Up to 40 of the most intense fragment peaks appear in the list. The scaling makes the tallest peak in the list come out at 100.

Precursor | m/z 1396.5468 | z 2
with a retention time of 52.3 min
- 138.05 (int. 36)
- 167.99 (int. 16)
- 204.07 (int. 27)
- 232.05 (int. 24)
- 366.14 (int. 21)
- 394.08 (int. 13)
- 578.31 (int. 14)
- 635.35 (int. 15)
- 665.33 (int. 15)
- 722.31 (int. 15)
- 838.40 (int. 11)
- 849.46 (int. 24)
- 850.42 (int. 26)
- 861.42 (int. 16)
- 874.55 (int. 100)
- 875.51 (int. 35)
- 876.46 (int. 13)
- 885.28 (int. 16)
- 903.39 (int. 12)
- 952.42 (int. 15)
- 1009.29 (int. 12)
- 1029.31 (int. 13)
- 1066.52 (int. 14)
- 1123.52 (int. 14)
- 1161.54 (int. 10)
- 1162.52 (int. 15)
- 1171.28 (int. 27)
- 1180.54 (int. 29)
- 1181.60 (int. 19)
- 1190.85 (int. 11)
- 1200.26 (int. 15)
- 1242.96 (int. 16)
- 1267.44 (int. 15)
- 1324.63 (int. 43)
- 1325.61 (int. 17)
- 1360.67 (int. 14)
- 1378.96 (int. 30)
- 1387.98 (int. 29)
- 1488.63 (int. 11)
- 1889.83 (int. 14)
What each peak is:
ion	m/z
y(5)	394.08
y(9)	838.40
y(11)	952.42
y(12)	1009.29
y(13)	1066.52
y(14)	1123.52
y(15)	1180.54
y(16)	1267.44
y(17)	1324.63
y(24)	1889.83
y(29)++	1171.28
y(31)++	1242.96
b(10)	903.39
b(14)	1161.54
y(3)-H2O	232.05
y(15)-H2O	1162.52
b(8)-H2O	635.35
b(9)-H2O	722.31
b(10)-H2O	885.28
b(12)-H2O	1029.31
y(15) 13C	1181.60
y(17) 13C	1325.61
Likeliest peptide: GSYGSGGSSYGSGGGSYGSGGGGGGHGSYGSGSS
P(correct): 90%
Formula: C111H154N36O50
Calculated monoisotopic mass: 2791.0615 Da
Mass error: +6.3 ppm
Bond coverage: 13 of 33
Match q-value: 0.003
Protein: Keratin, type II cytoskeletal 1 (KRT1, P04264)
Location: 550-583
Protein's organism: Homo sapiens
Measured neutral mass: 2791.079 Da

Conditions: Sample from Homo sapiens. Experimental condition: material: neuron-derived exosomes from blood plasma; clinical group: Parkinson disease; extract: L1CAM immunocapture, S-trap tryptic digest. Proteolysis: trypsin. MS2 spectra: HCD, acquired on Orbitrap Fusion. Expect fragment mass errors of up to 0.5 m/z.